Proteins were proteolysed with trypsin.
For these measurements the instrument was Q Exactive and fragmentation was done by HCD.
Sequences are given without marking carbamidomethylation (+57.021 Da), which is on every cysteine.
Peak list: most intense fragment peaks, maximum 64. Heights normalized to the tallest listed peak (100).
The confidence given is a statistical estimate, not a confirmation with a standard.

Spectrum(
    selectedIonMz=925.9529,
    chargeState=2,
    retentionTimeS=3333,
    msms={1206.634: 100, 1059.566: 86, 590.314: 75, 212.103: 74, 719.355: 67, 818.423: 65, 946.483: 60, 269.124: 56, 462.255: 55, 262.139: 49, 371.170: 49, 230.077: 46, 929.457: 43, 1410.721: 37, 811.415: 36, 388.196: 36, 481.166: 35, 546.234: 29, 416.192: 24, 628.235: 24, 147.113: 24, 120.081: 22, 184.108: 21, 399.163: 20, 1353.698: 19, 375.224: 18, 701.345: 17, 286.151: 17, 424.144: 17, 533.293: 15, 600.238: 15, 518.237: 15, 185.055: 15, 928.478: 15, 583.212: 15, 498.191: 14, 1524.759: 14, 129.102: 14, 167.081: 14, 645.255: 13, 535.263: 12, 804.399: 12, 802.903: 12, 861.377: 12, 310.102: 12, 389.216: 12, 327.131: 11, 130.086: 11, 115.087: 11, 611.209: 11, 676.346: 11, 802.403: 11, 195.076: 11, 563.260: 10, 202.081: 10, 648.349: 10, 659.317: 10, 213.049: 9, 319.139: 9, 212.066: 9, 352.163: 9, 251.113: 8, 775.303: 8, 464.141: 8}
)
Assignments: 147.11 y1 +K; 262.14 y2 +D; 375.22 y3 +I; 462.26 y4 +S; 533.29 y5 +A; 590.31 y6 +G; 719.36 y7 +E; 818.42 y8 +V; 946.48 y9 +Q; 1059.57 y10 +L; 1206.63 y11 +F; 1353.70 y12 +F; 1410.72 y13 +G; 1524.76 y14 +N; 811.42 y15(2+) +P; 230.08 b2 +DN; 327.13 b3 +P; 498.19 b5 +NG; 645.26 b6 +F; 129.10 y1-H2O; 130.09 y1-NH3; 701.35 y7-H2O; 928.48 y9-H2O; 929.46 y9-NH3; 802.40 y15-H2O(2+); 802.90 y15-NH3(2+); 212.07 b2-H2O; 213.05 b2-NH3; 310.10 b3-NH3; 424.14 b4-NH3; 481.17 b5-NH3; 628.24 b6-NH3; 775.30 b7-NH3; 202.08 a2; 184.11 NP-CO internal; 212.10 NP internal; 269.12 PNG internal; 319.14 NGF internal; 352.16 GFF internal; 389.22 FLQ internal; 416.19 PNGF internal; 563.26 PNGFF internal; 676.35 PNGFFL internal; 120.08 immonium F
Best hit: DNPNGFFLQVEGASIDK
Est. probability: 99%
Alternatives: none in contention
Elemental formula: C82H123N21O28; Precursor error: +3.6 ppm; Bond coverage: 15 of 16; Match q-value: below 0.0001